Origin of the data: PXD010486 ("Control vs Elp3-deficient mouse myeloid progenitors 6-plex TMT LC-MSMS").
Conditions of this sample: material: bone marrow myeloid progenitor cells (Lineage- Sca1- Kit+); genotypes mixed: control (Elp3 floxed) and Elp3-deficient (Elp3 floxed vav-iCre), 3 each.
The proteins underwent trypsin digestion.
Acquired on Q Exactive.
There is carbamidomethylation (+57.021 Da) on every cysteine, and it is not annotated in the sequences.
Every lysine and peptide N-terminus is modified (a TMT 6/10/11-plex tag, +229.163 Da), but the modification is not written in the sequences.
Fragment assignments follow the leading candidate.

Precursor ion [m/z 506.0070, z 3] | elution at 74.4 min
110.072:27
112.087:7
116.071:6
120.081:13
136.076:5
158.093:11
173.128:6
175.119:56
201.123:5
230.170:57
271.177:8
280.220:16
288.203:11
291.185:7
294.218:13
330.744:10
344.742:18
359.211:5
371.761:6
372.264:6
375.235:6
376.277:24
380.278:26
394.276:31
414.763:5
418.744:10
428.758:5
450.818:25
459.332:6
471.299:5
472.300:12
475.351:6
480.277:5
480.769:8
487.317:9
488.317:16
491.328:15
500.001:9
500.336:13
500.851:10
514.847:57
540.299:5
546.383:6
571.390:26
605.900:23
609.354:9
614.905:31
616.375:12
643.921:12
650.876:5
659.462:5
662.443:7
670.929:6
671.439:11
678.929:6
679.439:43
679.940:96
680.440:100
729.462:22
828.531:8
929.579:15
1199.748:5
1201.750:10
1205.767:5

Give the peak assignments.
112.087 = R-NH3 immonium; 158.093 = y1-NH3; 173.128 = internal-TV-CO; 175.119 = y1; 201.123 = internal-TV; 230.170 = intact tag; 271.177 = y2-NH3; 288.203 = y2; 294.218 = b1++; 344.742 = b2++; 375.235 = y3; 394.276 = b3++; 450.818 = b4++; 488.317 = y4; 500.001 = prec-H2O+++; 500.336 = prec-H2O+++ 13C; 514.847 = b5++; 571.390 = b6++; 605.900 = b7-H2O++; 614.905 = b7++; 616.375 = y5; 662.443 = b8-H2O++; 729.462 = y6; 828.531 = y7; 929.579 = y8

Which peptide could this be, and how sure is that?
1. KTVLQLSLR (almost certain, 99%)

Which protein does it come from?
Serine/threonine-protein kinase VRK1 (Vrk1, Q80X41), residues 152 to 160.

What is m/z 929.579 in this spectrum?
What appears at m/z 929.579 is y8, namely the last 8 residues (TVLQLSLR), charge 1+.